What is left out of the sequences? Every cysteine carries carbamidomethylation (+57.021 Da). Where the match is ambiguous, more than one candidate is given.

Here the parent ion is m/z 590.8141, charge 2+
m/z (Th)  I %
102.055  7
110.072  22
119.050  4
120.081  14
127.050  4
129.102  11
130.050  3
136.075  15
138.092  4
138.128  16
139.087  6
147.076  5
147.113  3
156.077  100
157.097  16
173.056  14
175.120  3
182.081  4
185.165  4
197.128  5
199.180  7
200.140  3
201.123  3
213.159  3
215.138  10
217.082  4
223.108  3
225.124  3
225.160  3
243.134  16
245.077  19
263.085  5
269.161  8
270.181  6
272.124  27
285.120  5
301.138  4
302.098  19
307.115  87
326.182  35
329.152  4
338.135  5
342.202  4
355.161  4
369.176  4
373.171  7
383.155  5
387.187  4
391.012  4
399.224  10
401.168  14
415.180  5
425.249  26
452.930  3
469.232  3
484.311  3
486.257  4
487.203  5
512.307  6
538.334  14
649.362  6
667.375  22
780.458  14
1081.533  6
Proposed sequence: VGDEIEIVGIH
Confidence: 0.99
Competing matches: none in contention
Mods: none; Elemental formula: C52H85N13O18; Calculated monoisotopic mass: 1179.6136 Da; Precursor mass error: +0.1 ppm; Specificity: one end was not made by the enzyme; Residues the ladder does not order: V1-G2
Explained peaks: 102.055 is imm E, 110.072 is imm H, 129.102 is a2, 139.087 is b2-H2O, 156.077 is y1, 157.097 is b2, 173.056 is internal GD, 185.165 is internal IV-CO, 213.159 is internal IV, 215.138 is internal EI-CO, 217.082 is internal DE-CO, 225.124 is internal EI-H2O, 243.134 is internal EI, 245.077 is internal DE, 269.161 is y2, 270.181 is internal IVG, 272.124 is b3, 302.098 is internal GDE, 326.182 is y3, 342.202 is internal EIV, 373.171 is a4, 383.155 is b4-H2O, 399.224 is internal EIVG, 401.168 is b4, 415.180 is internal GDEI, 425.249 is y4, 487.203 is internal DEIE, 538.334 is y5, 649.362 is y6-H2O, 667.375 is y6, 780.458 is y7

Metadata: The peptides come from proteins digested with trypsin. The experiment used Q Exactive as its mass spectrometer. The software merged each recognised isotope cluster into one peak at charge 1.